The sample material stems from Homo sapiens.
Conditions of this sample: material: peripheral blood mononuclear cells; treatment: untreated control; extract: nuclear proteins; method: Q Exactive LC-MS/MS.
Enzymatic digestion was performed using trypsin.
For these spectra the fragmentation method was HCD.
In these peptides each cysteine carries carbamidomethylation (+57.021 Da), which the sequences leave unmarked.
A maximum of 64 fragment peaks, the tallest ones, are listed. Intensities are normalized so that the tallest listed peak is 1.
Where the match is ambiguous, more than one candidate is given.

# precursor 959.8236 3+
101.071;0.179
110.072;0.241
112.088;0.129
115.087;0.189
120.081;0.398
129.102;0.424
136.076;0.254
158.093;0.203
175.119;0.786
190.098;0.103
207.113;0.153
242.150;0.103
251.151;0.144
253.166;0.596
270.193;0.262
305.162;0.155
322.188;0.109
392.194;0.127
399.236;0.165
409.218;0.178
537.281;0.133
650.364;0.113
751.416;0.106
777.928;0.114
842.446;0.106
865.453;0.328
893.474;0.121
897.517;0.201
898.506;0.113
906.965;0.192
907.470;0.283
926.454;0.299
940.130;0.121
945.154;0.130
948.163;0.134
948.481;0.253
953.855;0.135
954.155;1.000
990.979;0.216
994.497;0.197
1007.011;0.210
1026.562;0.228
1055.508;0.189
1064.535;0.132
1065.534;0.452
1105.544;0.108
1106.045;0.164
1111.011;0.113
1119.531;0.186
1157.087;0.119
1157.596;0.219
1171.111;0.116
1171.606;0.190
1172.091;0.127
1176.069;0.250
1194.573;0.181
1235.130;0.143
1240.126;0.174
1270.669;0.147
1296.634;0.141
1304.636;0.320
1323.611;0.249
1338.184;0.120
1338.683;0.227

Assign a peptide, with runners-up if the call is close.
LREKLQEEMLQREEAENTLQSFR [99%]

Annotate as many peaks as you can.
101.071 -> immonium Q | 112.088 -> immonium R-NH3 | 120.081 -> immonium F | 158.093 -> y1-NH3 | 175.119 -> y1 | 242.150 -> internal LQ | 253.166 -> b2-NH3 | 270.193 -> b2 | 305.162 -> y2-NH3 | 322.188 -> y2 | 392.194 -> y3-NH3 | 399.236 -> b3 | 409.218 -> y3 | 537.281 -> y4 | 650.364 -> y5 | 751.416 -> y6 | 777.928 -> b12²⁺ | 842.446 -> b13²⁺ | 865.453 -> y7 | 897.517 -> b7 | 906.965 -> b14²⁺ | 907.470 -> b14²⁺ iso1 | 926.454 -> y15²⁺ | 954.155 -> precursor-NH3³⁺ | 990.979 -> y16²⁺ | 994.497 -> y8 | 1007.011 -> b16²⁺ | 1026.562 -> b8 | 1055.508 -> y17²⁺ | 1065.534 -> y9 | 1105.544 -> b18-H2O²⁺ | 1106.045 -> b18-NH3²⁺ | 1111.011 -> y18-NH3²⁺ | 1119.531 -> y18²⁺ | 1157.596 -> b9 | 1171.111 -> b19²⁺ | 1171.606 -> b19²⁺ iso1 | 1176.069 -> y19²⁺ | 1194.573 -> y10 | 1235.130 -> b20²⁺ | 1240.126 -> y20²⁺ | 1270.669 -> b10 | 1304.636 -> y21²⁺ | 1323.611 -> y11